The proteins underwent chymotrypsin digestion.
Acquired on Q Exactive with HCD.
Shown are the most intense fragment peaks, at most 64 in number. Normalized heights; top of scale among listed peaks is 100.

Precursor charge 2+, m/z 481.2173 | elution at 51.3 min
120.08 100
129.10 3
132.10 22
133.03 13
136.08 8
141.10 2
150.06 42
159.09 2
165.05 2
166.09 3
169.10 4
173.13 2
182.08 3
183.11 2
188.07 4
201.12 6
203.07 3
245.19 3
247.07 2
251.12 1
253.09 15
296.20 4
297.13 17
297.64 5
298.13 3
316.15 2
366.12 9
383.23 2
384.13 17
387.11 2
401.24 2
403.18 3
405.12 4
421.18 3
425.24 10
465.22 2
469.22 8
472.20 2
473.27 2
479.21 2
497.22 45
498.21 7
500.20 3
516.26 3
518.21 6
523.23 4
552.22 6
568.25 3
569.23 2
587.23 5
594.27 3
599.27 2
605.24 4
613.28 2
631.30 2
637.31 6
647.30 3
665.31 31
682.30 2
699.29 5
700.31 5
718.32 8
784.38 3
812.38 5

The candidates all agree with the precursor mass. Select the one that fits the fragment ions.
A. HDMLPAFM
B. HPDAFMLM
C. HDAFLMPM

It's A: HDMLPAFM. Matched b and y ions: 10 for A, 5 for B and 3 for C.

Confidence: high, 99%
Fragment matches:
- 120.08: imm. F
- 141.10: internal PA-CO
- 150.06: y1
- 169.10: internal PA
- 247.07: internal DM
- 253.09: b2
- 297.13: y2
- 297.64: b5^2+
- 366.12: b3-H2O
- 384.13: b3
- 465.22: y4
- 469.22: a4
- 479.21: b4-H2O
- 497.22: b4
- 594.27: b5
- 637.31: a6
- 647.30: b6-H2O
- 665.31: b6
- 784.38: a7
- 812.38: b7